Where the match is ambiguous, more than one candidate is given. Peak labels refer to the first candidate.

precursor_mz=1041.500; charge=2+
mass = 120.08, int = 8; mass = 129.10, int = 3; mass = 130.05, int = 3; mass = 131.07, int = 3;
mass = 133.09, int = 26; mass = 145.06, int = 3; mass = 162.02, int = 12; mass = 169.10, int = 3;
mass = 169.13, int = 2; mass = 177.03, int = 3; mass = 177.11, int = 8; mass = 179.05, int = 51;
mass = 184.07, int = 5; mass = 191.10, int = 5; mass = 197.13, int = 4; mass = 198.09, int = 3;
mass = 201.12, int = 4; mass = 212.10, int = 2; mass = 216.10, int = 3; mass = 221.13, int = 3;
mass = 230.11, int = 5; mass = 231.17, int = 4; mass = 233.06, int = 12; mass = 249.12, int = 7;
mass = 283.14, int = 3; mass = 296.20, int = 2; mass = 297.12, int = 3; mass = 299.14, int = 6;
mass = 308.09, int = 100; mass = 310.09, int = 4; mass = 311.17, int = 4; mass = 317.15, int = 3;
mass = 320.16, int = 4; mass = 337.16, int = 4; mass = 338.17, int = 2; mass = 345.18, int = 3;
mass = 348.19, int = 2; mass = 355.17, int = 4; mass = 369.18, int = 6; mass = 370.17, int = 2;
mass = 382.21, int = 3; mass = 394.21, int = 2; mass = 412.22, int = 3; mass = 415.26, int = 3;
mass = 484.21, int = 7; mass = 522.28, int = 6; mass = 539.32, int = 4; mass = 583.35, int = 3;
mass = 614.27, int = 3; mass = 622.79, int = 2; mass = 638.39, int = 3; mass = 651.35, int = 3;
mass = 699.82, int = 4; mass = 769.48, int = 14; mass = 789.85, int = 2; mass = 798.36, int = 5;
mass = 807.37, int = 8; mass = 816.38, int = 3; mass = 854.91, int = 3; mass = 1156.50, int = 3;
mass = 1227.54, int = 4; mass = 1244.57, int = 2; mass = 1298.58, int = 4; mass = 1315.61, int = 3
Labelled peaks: {"y2": 191.10, "y3": 338.17, "b13": 1244.57, "b13++": 622.79, "b14": 1315.61, "b17++": 816.38, "y3-H2O": 320.16, "b3-NH3": 297.12, "b12-NH3": 1156.50, "b13-NH3": 1227.54, "b13-NH3++": 614.27, "b14-NH3": 1298.58, "b15-H2O++": 699.82, "b17-H2O++": 807.37, "imm(F)": 120.08}
Peptide matches:
#1 QGQYVHTGSSGAAATQSLFTA, probability 90%
Modifications: none
Chemical formula: C89H136N26O32
Monoisotopic mass: 2080.9814 Da
Explained intensity: 13%
Bond coverage: 5 of 20
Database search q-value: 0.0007
Taxon: Mus musculus

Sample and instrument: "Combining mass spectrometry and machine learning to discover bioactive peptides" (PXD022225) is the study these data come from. The sample is from Mus musculus. Take into account that no protease digestion was applied to these peptides. Fragmentation used: HCD.